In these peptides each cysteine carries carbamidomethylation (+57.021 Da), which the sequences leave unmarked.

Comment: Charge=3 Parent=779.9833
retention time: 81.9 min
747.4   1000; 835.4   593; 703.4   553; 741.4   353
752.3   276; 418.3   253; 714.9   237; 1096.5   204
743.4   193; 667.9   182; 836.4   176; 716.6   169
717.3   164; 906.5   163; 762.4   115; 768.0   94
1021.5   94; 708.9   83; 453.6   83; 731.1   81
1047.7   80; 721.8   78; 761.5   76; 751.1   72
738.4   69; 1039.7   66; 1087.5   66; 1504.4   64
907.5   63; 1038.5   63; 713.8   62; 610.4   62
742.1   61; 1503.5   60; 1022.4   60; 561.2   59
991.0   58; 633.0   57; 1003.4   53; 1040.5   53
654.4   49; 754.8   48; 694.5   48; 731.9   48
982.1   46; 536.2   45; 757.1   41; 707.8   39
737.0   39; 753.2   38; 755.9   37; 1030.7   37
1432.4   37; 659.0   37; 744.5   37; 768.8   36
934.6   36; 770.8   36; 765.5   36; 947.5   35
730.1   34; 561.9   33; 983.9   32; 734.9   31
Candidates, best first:
1. HYTVGS[+79.9663]YDS[+79.9663]FDAPSDYIIK - doubtful
2. HYT[+79.9663]VGS[+79.9663]YDSFDAPSDYIIK - doubtful
3. HYT[+79.9663]VGSYDS[+79.9663]FDAPSDYIIK - doubtful
4. HYTVGS[+79.9663]Y[+79.9663]DSFDAPSDYIIK - doubtful
Same sequence; the site is what is uncertain.
Observed mass: 2336.928 Da
Explained peaks under the best match: {"536.2": "y4", "738.4": "y6 +SD", "835.4": "y7 +P", "418.3": "y7^2", "906.5": "y8 +A", "1021.5": "y9 +D", "1003.4": "b8", "1432.4": "b11 +S[+79.9663]FD", "716.6": "b11^2", "1503.5": "b12 +A", "752.3": "b12^2", "1096.5": "b18^2", "610.4": "b10-H3PO4^2", "667.9": "b11-H3PO4^2", "703.4": "b12-H3PO4^2", "743.4": "b12-H2O^2", "934.6": "b16-H3PO4^2", "991.0": "b17-H3PO4^2", "1047.7": "b18-H3PO4^2", "453.6": "b8-H3PO4^2 or y8^2", "747.4": "precursor-H3PO4^3", "836.4": "y7 13C", "907.5": "y8 13C", "1022.4": "y9 13C", "1504.4": "b12 13C"}

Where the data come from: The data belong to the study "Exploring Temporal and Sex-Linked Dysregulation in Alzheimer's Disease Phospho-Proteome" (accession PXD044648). The sample comes from Mus musculus. The digestion used trypsin. Data were collected with CID fragmentation on LTQ Orbitrap Elite. The fragment scans are low resolution (about ±0.5 m/z).